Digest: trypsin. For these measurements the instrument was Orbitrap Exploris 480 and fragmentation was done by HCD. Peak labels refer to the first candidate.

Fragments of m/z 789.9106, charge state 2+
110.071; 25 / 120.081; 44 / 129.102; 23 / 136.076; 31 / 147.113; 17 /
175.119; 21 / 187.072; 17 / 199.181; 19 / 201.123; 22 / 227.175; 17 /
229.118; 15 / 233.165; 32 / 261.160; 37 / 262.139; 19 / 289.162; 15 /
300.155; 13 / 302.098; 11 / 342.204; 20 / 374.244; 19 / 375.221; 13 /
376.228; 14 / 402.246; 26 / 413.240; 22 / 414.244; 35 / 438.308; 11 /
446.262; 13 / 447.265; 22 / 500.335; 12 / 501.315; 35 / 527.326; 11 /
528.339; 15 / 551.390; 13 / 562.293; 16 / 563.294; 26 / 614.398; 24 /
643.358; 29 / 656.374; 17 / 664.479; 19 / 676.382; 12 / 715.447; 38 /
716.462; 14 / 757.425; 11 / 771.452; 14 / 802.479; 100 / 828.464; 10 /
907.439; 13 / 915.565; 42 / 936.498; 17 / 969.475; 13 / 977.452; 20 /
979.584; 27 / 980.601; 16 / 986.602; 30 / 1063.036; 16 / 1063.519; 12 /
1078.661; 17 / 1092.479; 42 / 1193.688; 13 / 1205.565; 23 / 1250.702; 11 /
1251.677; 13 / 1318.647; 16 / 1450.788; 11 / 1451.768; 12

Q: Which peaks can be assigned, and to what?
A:
175.119 y1
656.374 y6
757.425 y7
828.464 y8
977.452 y9
1092.479 y10
1205.565 y11
1318.647 y12
261.160 b2
374.244 b3
233.165 a2
342.204 LLD internal
120.081 imm F

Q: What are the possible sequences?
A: FILLDC(mmts)ATPDAVVR
Confidence in the match: almost certain, 99%
Competing matches: none close
Likely interfering peptide: KPLVIIAEDVDGEALSTLVLNR, charge 3, m/z 789.12; its peaks: y2 289.162, y3 402.246, b4 438.308, y4 501.315, b5 551.390, y5 614.398, b6 664.479, y6 715.447, y7 802.479, y8 915.565, b9 979.584, y9 986.602, b12 1250.702, b14 1450.788